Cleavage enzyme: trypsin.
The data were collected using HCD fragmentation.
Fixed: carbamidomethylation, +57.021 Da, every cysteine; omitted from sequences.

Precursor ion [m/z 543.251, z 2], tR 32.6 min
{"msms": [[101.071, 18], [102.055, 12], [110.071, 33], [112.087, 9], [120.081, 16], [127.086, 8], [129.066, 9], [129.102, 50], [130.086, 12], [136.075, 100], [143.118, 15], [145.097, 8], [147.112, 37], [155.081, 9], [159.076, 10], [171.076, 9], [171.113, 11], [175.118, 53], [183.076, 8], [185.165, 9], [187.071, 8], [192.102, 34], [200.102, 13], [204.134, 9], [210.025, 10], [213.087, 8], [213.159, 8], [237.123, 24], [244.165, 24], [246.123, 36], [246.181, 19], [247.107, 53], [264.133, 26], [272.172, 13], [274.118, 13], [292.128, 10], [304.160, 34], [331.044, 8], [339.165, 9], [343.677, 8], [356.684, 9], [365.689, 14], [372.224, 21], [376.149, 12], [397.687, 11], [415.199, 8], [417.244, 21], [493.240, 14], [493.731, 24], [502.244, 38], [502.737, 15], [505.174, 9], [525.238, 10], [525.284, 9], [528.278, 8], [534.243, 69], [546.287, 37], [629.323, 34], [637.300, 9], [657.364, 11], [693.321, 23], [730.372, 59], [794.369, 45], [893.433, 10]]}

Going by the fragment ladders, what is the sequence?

Precursor m/z = 543.251, charge = 2+, neutral mass = 1084.487 Da.

The y ions, taken from the C-terminus, build up from water plus a proton (19.018):
y1 175.118: +156.100 = R
y2 304.160: +129.042 = E
y3 417.244: +113.084 = L/I
y4 546.287: +129.043 = E
y5 693.321: +147.034 = M(+15.99)
y6 794.369: +101.048 = T
Whole peptide (MH+) minus the last y ion: 291.13 = perhaps Q + Y (order unknown)

These steps get as far as {291.13}TM[+15.9949]ELER, leaving the gaps open. Read L as L or I.

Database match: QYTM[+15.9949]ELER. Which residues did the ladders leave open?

QY weighs 291.122, for the gap of 291.13.
Total: 1084.486 Da calculated, 1084.487 Da from the precursor.

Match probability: 0.99
Matched peaks: a1 at 101.07, imm(E) at 102.06, imm(R-NH3) at 112.09, imm(Y) at 136.08, y1 at 175.12, a2 at 264.13, b2-H2O at 274.12, b2 at 292.13, y2 at 304.16, y6-CH4SO 2+ at 365.69, b3-NH3 at 376.15, y6 2+ at 397.69, y3 at 417.24, y4-H2O at 528.28, prec-H2O 2+ at 534.24, y4 at 546.29, y5-CH4SO at 629.32, y5 at 693.32, y6-CH4SO at 730.37, y6 at 794.37, y7-CH4SO at 893.43